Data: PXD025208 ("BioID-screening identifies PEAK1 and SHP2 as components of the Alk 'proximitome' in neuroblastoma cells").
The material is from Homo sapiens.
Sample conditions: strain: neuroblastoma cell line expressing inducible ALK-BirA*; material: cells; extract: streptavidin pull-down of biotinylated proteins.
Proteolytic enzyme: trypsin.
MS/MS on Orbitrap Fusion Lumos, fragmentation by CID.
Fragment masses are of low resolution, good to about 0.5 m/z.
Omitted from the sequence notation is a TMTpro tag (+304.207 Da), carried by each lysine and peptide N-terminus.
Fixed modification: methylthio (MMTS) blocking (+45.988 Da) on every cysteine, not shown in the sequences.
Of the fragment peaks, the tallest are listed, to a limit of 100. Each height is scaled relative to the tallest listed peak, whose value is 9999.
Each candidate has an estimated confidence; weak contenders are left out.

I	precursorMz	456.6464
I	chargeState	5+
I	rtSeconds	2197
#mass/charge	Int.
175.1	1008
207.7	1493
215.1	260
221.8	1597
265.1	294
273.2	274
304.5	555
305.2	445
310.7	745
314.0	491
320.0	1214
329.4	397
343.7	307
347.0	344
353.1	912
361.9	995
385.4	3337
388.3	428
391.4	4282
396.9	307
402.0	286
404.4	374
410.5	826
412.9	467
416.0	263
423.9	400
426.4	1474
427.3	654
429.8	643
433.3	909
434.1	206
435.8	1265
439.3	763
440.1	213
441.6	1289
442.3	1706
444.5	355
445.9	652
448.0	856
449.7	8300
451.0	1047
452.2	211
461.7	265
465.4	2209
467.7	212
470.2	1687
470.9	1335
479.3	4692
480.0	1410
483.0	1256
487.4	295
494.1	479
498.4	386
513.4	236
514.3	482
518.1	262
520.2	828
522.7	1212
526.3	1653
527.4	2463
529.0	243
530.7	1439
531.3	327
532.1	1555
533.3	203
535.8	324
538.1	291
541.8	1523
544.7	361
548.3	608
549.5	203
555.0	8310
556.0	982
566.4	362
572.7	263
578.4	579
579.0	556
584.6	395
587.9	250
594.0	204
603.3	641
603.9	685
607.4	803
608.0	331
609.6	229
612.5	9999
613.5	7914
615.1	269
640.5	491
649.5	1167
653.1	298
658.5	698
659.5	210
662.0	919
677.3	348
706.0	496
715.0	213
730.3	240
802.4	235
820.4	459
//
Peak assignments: 175.1 y1+ | 361.9 y3++ | 426.4 y4++ | 483.0 y5++ | 526.3 y6++ | 555.0 y7++ | 612.5 y8++ | 662.0 y9++ | 541.8 y11+++ | 442.3 b1+ | 221.8 b1++ | 820.4 b4+ | 479.3 b5++ | 391.4 b7+++ | 649.5 b9-H2O++ | 410.5 b8+++ or b4++
Proposed peptide: HSQYHVDGSLEKDR (prob. 99%)
PTMs: only the fixed ones
Monoisotopic mass: 2278.1951 Da
Error: +0.2 ppm
From protein: Serine/threonine-protein phosphatase PGAM5, mitochondrial (PGAM5, Q96HS1)